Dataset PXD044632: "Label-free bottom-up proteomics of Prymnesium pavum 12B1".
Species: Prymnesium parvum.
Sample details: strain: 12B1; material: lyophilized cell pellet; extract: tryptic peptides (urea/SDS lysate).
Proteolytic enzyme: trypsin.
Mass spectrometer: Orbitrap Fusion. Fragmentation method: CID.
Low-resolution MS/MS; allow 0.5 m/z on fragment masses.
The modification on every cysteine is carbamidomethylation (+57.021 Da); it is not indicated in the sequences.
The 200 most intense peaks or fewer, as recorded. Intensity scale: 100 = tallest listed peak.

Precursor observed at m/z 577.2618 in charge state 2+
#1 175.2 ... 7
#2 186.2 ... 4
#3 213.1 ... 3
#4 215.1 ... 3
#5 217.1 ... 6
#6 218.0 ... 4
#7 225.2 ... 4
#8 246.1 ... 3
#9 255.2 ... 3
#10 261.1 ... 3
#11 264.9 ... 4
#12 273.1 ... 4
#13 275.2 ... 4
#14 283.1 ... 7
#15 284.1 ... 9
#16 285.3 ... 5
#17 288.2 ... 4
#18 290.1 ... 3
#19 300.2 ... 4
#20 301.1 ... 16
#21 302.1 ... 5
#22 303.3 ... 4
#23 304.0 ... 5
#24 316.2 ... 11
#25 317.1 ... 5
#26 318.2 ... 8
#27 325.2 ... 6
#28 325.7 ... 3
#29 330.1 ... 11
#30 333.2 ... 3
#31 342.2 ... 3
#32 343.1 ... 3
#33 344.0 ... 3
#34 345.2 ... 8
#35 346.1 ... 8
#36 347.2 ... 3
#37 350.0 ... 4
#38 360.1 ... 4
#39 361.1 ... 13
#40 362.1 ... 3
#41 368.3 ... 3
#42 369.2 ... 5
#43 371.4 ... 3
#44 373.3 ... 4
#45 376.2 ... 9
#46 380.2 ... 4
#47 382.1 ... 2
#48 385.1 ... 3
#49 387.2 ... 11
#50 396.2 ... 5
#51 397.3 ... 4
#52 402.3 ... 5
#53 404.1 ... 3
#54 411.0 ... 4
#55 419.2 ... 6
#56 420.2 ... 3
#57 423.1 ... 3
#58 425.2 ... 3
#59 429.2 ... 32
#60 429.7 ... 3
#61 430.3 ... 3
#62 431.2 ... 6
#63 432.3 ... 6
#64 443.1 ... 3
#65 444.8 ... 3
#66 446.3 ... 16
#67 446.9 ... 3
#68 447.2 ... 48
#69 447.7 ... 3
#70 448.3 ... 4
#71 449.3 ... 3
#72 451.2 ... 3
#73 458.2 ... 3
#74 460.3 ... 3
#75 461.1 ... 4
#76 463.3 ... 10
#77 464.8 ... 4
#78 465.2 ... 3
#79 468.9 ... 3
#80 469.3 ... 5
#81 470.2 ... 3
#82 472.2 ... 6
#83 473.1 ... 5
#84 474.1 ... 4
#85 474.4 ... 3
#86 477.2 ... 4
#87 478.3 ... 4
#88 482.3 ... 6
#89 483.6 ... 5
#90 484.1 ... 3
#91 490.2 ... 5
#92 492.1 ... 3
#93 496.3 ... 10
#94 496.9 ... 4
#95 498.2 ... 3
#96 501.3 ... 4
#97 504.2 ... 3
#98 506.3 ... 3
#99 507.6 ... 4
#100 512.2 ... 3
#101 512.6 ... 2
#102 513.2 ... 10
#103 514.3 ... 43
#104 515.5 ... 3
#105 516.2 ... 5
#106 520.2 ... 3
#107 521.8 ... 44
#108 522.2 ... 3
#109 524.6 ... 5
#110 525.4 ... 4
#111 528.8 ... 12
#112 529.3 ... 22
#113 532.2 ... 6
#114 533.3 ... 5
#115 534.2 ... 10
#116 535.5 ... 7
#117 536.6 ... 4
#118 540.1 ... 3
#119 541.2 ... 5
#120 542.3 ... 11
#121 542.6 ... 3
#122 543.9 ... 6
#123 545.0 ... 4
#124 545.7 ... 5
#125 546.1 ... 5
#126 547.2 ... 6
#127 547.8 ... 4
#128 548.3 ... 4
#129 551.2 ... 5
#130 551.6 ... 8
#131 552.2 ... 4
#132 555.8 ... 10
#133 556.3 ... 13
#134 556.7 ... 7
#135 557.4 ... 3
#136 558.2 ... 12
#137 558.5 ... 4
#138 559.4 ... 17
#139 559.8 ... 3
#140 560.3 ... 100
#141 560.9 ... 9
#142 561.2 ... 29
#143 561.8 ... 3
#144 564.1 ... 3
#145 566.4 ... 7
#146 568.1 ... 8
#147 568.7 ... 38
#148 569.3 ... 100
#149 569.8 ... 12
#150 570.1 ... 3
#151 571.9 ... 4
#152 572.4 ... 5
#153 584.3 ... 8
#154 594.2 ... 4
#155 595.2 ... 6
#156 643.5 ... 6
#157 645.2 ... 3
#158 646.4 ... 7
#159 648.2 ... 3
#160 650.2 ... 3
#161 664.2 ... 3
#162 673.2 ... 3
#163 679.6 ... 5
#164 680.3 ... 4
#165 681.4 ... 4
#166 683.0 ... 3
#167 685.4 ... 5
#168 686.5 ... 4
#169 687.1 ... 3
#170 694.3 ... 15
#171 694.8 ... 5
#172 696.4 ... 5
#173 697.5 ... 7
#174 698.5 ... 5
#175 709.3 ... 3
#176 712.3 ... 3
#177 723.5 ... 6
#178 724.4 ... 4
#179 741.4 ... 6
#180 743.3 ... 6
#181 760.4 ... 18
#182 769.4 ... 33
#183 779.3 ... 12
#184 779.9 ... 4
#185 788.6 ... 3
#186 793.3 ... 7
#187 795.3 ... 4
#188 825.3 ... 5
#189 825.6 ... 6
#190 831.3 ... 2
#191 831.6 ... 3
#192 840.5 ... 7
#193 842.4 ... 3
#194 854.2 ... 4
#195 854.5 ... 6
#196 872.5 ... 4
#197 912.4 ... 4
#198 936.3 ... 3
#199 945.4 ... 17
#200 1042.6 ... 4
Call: (-17.03)-QNPAQAAEDAR [90%]
Calculated mass: 1152.5160 Da
Error: -6.0 ppm
Matched intensity: 8%
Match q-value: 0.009
Protein: Non-specific serine/threonine protein kinase (AB1Y20_000775, A0AB34K5W0)
Position in protein: 25-35
Measured neutral mass: 1152.509 Da
Order taken from the database: N2-A4, A10-R11
Peaks accounted for: y10²⁺ 521.8 | y7 760.4 | y3 361.1 | b4-H2O 376.2 | precursor-H2O²⁺ 568.1 | b8 793.3 | y4 490.2 | y2 246.1 | b5 522.2 | y3 M+1 362.1 | b7 664.2